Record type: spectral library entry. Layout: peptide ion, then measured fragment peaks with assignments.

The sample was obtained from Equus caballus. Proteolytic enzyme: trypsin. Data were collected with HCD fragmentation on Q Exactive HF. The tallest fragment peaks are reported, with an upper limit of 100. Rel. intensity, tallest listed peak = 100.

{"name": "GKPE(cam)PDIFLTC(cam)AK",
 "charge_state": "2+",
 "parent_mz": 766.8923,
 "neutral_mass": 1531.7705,
 "data": [[101.071, 5], [102.055, 4], [110.071, 7], [118.276, 3], [120.081, 10, "imm F"], [127.086, 4], [129.102, 70, "y1-H2O+"], [130.086, 9, "y1-NH3+"], [133.042, 4, "imm C(cam)"], [136.076, 11], [141.065, 5], [141.102, 12], [143.118, 10], [144.076, 5], [147.058, 3], [147.113, 14, "y1+"], [158.092, 5], [159.076, 19], [159.091, 5], [167.093, 17], [169.097, 8, "b2-NH3+"], [175.119, 14], [177.102, 4], [186.124, 16, "b2+"], [187.071, 3], [187.108, 4], [197.128, 5], [198.124, 3], [199.107, 5], [200.140, 7, "y2-H2O+"], [201.123, 5, "y2-NH3+"], [204.134, 10], [207.113, 7], [213.086, 5], [215.138, 4], [216.098, 4], [218.149, 5, "y2+"], [226.118, 6], [228.134, 4], [240.134, 5], [242.149, 3], [242.186, 7], [243.137, 4], [246.126, 3], [252.107, 4], [254.149, 4], [256.129, 68], [258.143, 5], [261.156, 5], [266.150, 4, "b3-NH3+"], [271.139, 5], [283.176, 3, "b3+"], [284.088, 3], [284.124, 66], [292.128, 4], [297.155, 4], [326.170, 5, "internal PDI"], [378.180, 11, "y3+"], [440.210, 5], [452.213, 6, "b4-NH3+"], [469.238, 5, "b4+"], [473.237, 4, "internal PDIF"], [479.228, 16, "y4+"], [496.201, 4, "internal PE(cam)PD"], [547.242, 4], [571.352, 3], [586.319, 4, "internal PDIFL"], [592.317, 9, "y5+"], [609.286, 5, "internal PE(cam)PDI"], [616.799, 6, "y10-H2O++"], [637.313, 4], [674.332, 25, "y11++"], [687.368, 4, "internal PDIFLT"], [709.353, 3], [724.447, 3], [738.364, 4], [739.376, 16, "y6+"], [744.374, 9], [749.359, 5], [756.354, 4, "internal PE(cam)PDIF"], [757.416, 4], [757.876, 4, "precursor-H2O++"], [758.385, 5, "precursor-NH3++"], [823.385, 4], [852.465, 11, "y7+"], [853.452, 4], [869.428, 4], [871.457, 8], [918.428, 3], [933.390, 5], [952.440, 4], [967.481, 4, "y8+"], [970.489, 4], [971.483, 5], [1023.016, 3], [1046.504, 6], [1064.543, 100, "y9+"], [1250.599, 6, "y10+"], [1337.755, 5], [1347.665, 14, "y11+"]]}
Certainty: 90%